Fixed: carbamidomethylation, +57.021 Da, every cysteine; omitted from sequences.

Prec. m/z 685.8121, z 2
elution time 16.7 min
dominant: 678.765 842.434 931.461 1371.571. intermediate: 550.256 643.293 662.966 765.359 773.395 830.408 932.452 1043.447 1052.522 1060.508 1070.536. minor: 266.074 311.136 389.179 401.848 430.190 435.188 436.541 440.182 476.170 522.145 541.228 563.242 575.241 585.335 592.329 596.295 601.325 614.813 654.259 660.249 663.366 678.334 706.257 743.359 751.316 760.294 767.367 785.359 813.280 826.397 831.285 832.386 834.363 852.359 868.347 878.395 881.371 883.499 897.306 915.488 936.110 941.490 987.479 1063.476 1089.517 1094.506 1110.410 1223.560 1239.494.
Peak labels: y7 at 773.395, y8 at 830.408, y9 at 931.461, y10 at 1060.508, y11 at 1223.560, b2 at 311.136, b3 at 440.182, b4 at 541.228
Peptide: FYETGGDLQNAR 90%
Modified residues: none
Formula: C59H87N17O21
Calculated monoisotopic mass: 1369.6262 Da
Error: -12.1 ppm
Protein match: Pre-mRNA-splicing factor SYF1 (PDIGIT_LOCUS5574, A0A9W4UBZ3)
Taxon: Periconia digitata
Observed mass: 1369.610 Da
Order taken from the database: G6-R12

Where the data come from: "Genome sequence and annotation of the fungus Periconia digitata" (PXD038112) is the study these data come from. Organism of origin: Periconia digitata. Sample conditions: strain: Y3 (CNCM I-4278); material: mycelium. Digestion was done with trypsin. Instrument for these spectra: timsTOF Pro.